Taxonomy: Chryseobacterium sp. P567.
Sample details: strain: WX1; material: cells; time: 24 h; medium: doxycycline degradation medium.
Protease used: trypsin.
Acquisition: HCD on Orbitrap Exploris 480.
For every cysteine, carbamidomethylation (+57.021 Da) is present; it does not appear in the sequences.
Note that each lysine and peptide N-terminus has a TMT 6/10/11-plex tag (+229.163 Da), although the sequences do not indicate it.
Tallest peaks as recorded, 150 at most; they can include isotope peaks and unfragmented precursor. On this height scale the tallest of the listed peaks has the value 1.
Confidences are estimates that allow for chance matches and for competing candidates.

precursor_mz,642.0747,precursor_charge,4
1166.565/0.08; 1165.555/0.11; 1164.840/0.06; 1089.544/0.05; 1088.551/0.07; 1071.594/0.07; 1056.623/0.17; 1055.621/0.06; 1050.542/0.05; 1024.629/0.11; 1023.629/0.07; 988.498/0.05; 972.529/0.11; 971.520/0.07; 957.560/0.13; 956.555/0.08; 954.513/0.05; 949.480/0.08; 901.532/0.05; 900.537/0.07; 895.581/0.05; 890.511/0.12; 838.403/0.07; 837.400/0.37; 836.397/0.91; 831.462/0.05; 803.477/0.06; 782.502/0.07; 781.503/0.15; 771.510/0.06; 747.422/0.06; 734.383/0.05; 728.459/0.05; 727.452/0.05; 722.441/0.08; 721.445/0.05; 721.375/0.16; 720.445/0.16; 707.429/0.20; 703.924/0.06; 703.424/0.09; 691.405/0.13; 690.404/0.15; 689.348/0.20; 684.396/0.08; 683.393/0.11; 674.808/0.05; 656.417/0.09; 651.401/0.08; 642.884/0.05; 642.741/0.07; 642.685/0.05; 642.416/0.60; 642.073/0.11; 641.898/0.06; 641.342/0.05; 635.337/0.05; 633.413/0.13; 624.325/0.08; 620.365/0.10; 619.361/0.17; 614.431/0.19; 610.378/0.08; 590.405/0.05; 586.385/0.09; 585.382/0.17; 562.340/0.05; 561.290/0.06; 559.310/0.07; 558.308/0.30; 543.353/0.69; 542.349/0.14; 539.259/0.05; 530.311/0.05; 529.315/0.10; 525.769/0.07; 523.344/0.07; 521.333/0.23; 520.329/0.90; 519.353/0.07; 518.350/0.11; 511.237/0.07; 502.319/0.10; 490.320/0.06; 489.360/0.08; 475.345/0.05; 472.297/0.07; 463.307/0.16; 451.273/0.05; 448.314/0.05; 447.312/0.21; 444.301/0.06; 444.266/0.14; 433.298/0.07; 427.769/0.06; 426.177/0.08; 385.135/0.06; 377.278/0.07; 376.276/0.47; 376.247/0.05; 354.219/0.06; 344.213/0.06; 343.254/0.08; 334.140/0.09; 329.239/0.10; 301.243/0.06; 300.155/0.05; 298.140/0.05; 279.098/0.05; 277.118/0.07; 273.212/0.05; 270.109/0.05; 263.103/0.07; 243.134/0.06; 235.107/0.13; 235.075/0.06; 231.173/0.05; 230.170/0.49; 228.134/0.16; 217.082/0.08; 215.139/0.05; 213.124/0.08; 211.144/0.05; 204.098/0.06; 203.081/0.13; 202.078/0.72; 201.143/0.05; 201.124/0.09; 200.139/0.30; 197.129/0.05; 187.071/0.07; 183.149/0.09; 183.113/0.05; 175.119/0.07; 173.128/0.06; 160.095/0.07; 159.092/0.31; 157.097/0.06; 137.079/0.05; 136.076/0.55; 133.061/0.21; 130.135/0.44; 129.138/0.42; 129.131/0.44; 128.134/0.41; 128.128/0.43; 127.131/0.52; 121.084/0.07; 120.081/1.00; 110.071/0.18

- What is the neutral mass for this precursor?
  2564.270 Da, found by subtracting 1.00728 from the m/z and multiplying the difference by 4.

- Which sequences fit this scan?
  VDNYDITDFADLSM(+15.99)SIGSK
Certainty: 0.99

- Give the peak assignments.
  [(120.081, "F immonium"), (121.084, "F immonium isotope"), (127.131, "reporter ion"), (128.128, "reporter ion"), (128.134, "reporter ion"), (129.131, "reporter ion"), (129.138, "reporter ion"), (130.135, "reporter ion"), (136.076, "Y immonium"), (137.079, "Y immonium isotope"), (230.170, "cleaved tag"), (231.173, "cleaved tag isotope"), (300.155, "internal ADL"), (301.243, "a1"), (329.239, "b1"), (334.140, "internal DFA"), (376.276, "y1"), (377.278, "y1 isotope"), (444.266, "b2"), (463.307, "y2"), (502.319, "y3-H2O"), (520.329, "y3"), (521.333, "y3 isotope"), (530.311, "a3"), (558.308, "b3"), (559.310, "b3 isotope"), (633.413, "y4"), (642.073, "precursor^4+"), (703.424, "y5-NH3"), (720.445, "y5"), (721.375, "b4"), (721.445, "y5 isotope"), (803.477, "y6-CH4SO"), (836.397, "b5"), (837.400, "b5 isotope"), (838.403, "b5 2nd isotope"), (890.511, "y7-CH4SO"), (949.480, "b6"), (954.513, "y7"), (1165.555, "b8"), (1166.565, "b8 isotope")]

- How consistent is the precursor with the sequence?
  Using the theoretical m/z of 642.0753, one obtains an error of -1.0 ppm.